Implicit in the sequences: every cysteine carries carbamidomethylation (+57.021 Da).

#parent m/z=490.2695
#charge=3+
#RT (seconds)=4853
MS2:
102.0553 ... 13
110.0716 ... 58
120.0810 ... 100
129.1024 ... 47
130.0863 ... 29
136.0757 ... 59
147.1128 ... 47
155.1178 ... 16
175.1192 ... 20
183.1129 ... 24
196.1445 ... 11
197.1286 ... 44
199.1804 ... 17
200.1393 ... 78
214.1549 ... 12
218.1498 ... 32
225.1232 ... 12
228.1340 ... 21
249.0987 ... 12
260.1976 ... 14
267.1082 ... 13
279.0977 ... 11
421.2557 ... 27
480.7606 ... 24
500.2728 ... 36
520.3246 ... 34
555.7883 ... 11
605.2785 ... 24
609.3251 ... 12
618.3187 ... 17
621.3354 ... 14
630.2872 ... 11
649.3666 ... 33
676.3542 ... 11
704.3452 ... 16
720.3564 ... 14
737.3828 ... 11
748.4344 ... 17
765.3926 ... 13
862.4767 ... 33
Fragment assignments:
175.12: y1
421.26: y3
520.32: y4
649.37: y5
748.43: y6
862.48: y7
500.27: y8(2+)
621.34: y10(2+)
228.13: b2
555.79: y9-H2O(2+)
200.14: a2
249.10: internal EH-H2O
267.11: internal EH
102.06: imm E
110.07: imm H
120.08: imm F
Match: NLIEHNVEVFVR - very high
Error: +2.2 ppm
Explained intensity: 50%
Bond coverage: 8 of 11
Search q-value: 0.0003
Source protein: ATP-citrate synthase (NEMVEDRAFT_v1g211386, A7SFA3)
Order not fixed by the main ion series: N1-L2, I3-E4, F10-V11

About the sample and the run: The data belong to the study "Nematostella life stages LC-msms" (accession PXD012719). The sample was sourced from Nematostella vectensis. The digest was prepared with trypsin. Which instrument and fragmentation? Q Exactive and HCD.